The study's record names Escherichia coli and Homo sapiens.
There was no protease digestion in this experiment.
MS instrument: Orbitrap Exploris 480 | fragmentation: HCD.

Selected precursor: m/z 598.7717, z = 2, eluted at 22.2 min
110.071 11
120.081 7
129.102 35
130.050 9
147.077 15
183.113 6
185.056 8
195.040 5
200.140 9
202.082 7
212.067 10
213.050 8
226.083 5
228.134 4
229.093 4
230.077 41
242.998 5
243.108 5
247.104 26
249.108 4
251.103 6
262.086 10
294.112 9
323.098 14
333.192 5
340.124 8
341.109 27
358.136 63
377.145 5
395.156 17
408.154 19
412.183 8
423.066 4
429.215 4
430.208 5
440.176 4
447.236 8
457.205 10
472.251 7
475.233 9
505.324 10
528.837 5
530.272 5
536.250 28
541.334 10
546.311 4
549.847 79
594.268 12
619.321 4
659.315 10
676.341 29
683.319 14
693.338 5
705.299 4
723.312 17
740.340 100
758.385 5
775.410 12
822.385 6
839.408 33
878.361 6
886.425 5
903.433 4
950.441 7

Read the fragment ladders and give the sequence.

With a charge of 2+, the precursor at m/z 598.7717 amounts to 1195.529 Da as a neutral molecule.

Reading the y ions from the C-terminus, with water plus a proton (19.018) as the start:
y1 147.077: +128.059 = Q
y2 294.112: +147.035 = M(+15.99)
y3 408.154: +114.042 = N
y4 536.250: +128.096 = K
y5 683.319: +147.069 = F
y6 740.340: +57.021 = G
y7 839.408: +99.068 = V
What is left from the last y ion to MH+: 357.13 = a stretch of undetermined residues

b ladder, starting at 1.007 for a proton, read from the N-terminus:
b2 230.077: +229.070 = a gap, perhaps D + N
b3 358.136: +128.059 = Q
b4 457.205: +99.069 = V
b(n) 903.433: +446.228 = a stretch of undetermined residues
Delta mass, final b ion to full peptide (MH+ minus water): 275.09 = a gap, perhaps M(+15.99) + Q

Together the steps give <229.070>QVGFKNM(+15.99)Q, with each open stretch written as its mass.

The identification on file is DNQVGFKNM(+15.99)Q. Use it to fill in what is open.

DN weighs 229.070, for the gap of 229.070.
The whole peptide comes to 1195.529 Da, against 1195.529 measured.

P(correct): 0.99
Fragment matches: 120.081 (Imm-F), 130.050 (y1-NH3), 147.077 (y1), 200.140 (int(QV-CO)), 202.082 (a2), 212.067 (b2-H2O), 213.050 (b2-NH3), 228.134 (int(QV)), 230.077 (b2), 243.108 (int(NQ)), 262.086 (int(NM(+15.99))), 294.112 (y2), 333.192 (int(GFK)), 340.124 (b3-H2O), 341.109 (b3-NH3), 358.136 (b3), 408.154 (y3), 440.176 (b4-NH3), 447.236 (int(GFKN)), 457.205 (b4), 472.251 (y4-CH4SO), 536.250 (y4), 619.321 (y5-CH4SO), 676.341 (y6-CH4SO), 683.319 (y5), 723.312 (y6-NH3), 740.340 (y6), 775.410 (y7-CH4SO), 822.385 (y7-NH3), 839.408 (y7), 903.433 (b8), 950.441 (y8-NH3)